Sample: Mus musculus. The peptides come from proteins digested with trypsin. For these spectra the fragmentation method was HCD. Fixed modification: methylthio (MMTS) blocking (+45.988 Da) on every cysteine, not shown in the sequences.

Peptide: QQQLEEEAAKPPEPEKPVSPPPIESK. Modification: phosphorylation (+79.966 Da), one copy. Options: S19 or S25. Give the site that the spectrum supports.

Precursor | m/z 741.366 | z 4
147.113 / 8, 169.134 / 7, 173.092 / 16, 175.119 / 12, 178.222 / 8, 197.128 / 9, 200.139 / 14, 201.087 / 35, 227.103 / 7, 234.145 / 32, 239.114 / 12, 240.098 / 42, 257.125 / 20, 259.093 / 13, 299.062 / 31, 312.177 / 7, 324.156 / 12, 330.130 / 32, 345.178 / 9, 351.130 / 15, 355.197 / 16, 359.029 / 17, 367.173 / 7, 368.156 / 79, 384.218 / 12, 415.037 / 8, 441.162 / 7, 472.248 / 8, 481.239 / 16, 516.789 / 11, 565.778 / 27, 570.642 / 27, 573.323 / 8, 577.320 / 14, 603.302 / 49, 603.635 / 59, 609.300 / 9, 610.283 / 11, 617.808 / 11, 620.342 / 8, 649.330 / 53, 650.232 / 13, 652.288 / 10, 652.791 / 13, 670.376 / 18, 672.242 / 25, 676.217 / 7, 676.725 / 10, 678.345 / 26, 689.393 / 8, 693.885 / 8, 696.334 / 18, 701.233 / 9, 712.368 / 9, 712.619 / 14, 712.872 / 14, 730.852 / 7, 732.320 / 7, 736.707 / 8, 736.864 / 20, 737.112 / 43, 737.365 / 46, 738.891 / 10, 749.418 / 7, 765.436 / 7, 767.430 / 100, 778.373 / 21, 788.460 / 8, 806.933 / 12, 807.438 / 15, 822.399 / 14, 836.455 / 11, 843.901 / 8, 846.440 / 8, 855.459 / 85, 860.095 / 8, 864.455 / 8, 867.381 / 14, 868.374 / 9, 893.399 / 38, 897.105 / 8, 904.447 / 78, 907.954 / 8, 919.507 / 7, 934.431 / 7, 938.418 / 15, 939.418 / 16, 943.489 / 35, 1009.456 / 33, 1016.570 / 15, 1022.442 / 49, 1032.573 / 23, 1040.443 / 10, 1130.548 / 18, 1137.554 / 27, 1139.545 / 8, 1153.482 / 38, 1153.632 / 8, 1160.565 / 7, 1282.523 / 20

y2 at 234.145, y6 at 670.376 and y7 at 767.430 can be matched with the modification on S19, but not with it on S25. So it is S19: QQQLEEEAAKPPEPEKPVS(ph)PPPIESK.

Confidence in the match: very high
Peak labels:
- 147.113: y1
- 169.134: internal PV-CO
- 173.092: y3-H2O++
- 197.128: internal PV
- 200.139: internal AK
- 201.087: internal EA
- 227.103: internal PE
- 234.145: y2
- 239.114: b2-H2O
- 240.098: b2-NH3
- 257.125: b2
- 259.093: internal EE
- 324.156: internal PPE
- 330.130: internal EEA
- 345.178: y3-H2O
- 355.197: internal PEK
- 367.173: b3-H2O
- 368.156: b3-NH3
- 384.218: y7++
- 481.239: b4-NH3
- 516.789: y10-H3PO4++
- 565.778: y10++
- 573.323: y5
- 603.302: y16+++
- 603.635: y16+++ M+1
- 609.300: b5-H2O
- 610.283: b5-NH3
- 617.808: b11-H2O++
- 670.376: y6
- 678.345: internal PPEPEK
- 693.885: y13-H3PO4++
- 730.852: b13-H2O++
- 736.864: precursor-H2O++++
- 737.112: precursor-NH3++++
- 737.365: precursor-NH3++++ M+1
- 749.418: y7-H2O
- 767.430: y7
- 806.933: y15-H3PO4++
- 807.438: y15-H3PO4++ M+1
- 822.399: y22+++
- 836.455: y8-H3PO4
- 843.901: b15-H2O++
- 855.459: y16-H3PO4++
- 860.095: y23+++
- 867.381: b7-H2O
- 868.374: b7-NH3
- 904.447: y16++
- 907.954: b16-H2O++
- 919.507: y17-H3PO4++
- 934.431: y8
- 938.418: b8-H2O
- 939.418: b8-H2O M+1
- 1009.456: b9-H2O
- 1032.573: y10-H3PO4
- 1130.548: y10
- 1137.554: b10-H2O